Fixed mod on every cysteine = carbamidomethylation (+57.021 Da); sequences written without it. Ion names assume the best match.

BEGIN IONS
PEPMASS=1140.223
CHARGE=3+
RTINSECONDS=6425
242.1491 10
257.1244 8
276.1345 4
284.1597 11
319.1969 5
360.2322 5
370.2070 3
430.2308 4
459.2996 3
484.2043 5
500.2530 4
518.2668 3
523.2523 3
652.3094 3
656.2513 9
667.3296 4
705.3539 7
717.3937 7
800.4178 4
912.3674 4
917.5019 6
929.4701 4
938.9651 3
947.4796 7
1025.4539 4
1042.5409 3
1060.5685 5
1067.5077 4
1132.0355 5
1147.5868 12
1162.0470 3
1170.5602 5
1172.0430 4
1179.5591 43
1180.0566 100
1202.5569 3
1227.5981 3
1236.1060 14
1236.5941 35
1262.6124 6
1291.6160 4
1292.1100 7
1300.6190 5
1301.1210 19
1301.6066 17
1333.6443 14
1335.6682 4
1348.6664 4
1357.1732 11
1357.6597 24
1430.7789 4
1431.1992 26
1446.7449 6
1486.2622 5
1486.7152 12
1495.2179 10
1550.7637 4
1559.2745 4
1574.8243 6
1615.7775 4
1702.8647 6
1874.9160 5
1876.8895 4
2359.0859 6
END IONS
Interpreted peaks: 360.2322: y3+ | 459.2996: y4+ | 717.3937: y6+ | 917.5019: y8+ | 1147.5868: y10+ | 1262.6124: y11+ | 1333.6443: y12+ | 667.3296: y12++ | 1446.7449: y13+ | 1574.8243: y14+ | 1702.8647: y15+ | 1874.9160: y17+ | 2359.0859: y21+ | 1180.0566: y21++ | 1236.5941: y22++ | 1301.1210: y23++ | 1357.6597: y24++ | 1431.1992: y25++ | 1495.2179: y26++ | 1559.2745: y27++ | 1615.7775: y28++ | 430.2308: b4+ | 705.3539: b6+ | 947.4796: b8+ | 1060.5685: b9+ | 1227.5981: y22-H2O++ | 1292.1100: y23-H2O++ | 1348.6664: y24-H2O++ | 1486.7152: y26-NH3++ | 1550.7637: y27-NH3++ | 284.1597: b3-H2O+ | 800.4178: b7-H2O+ | 929.4701: b8-H2O+ | 1042.5409: b9-H2O+ | 242.1491: LQ internal | 257.1244: QQ internal | 276.1345: QF internal | 370.2070: LQQ internal
Putative peptide: STLQQFLELPQ[Deamidated]EEGDQQIADTETVEEVKGR (80%)
Precursor neutral mass: 3417.647 Da

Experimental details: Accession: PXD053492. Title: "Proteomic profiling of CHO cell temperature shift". In terms of species, the sample is from Cricetulus griseus. Experimental condition: strain: CHO-K1 (monoclonal antibody producing); material: cells; medium: SFM-II; treatment: 37 °C (no shift). Proteolysis was carried out with trypsin. Note that the data were acquired on Orbitrap Eclipse with HCD fragmentation.